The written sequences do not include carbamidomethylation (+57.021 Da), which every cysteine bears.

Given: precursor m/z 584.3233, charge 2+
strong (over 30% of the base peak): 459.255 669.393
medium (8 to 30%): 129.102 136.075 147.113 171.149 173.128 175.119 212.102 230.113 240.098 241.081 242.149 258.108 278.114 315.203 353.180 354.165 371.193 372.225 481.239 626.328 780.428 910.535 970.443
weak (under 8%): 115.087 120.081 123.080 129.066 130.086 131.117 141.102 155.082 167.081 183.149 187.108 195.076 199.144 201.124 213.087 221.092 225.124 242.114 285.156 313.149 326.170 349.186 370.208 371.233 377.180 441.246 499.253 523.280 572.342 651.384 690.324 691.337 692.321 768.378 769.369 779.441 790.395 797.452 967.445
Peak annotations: y1 +K (147.11), y3 +PA (315.20), y4 +G (372.23), y5 +S (459.26), y6 +I (572.34), y7 +P (669.39), y8 +Q (797.45), y9 +L (910.54), b2 +QE (258.11), b3 +L (371.19), b4 +Q (499.25), y1-H2O (129.10), y1-NH3 (130.09), y2-NH3 (201.12), y5-H2O (441.25), y7-H2O (651.38), y8-H2O (779.44), y8-NH3 (780.43), b2-H2O (240.10), b2-NH3 (241.08), b3-H2O (353.18), b3-NH3 (354.17), b4-H2O (481.24), a2 (230.11), int(GP) (155.08), int(SGP) (242.11), int(LQ) (242.15), int(SGPA) (313.15)
Putative peptide: QELQPISGPAK (0.99)
Explained intensity: 69%; Taxon: Synechococcus elongatus; Measured neutral mass: 1166.632 Da

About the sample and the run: Sample origin: Synechococcus elongatus PCC 7942 = FACHB-805. The sample: strain: PCC 7942; material: cells; genotype: sucrose export strain (CscB-SPS); extract: streptavidin-enriched biotinylated proteins; comparison: RpaA-APEX2 bait versus parent strain without fusion. The enzyme used for digestion was trypsin. Mass spectrometer: Q Exactive. Multiply charged fragments may be listed at their singly charged m/z, since the data were charge-deconvoluted.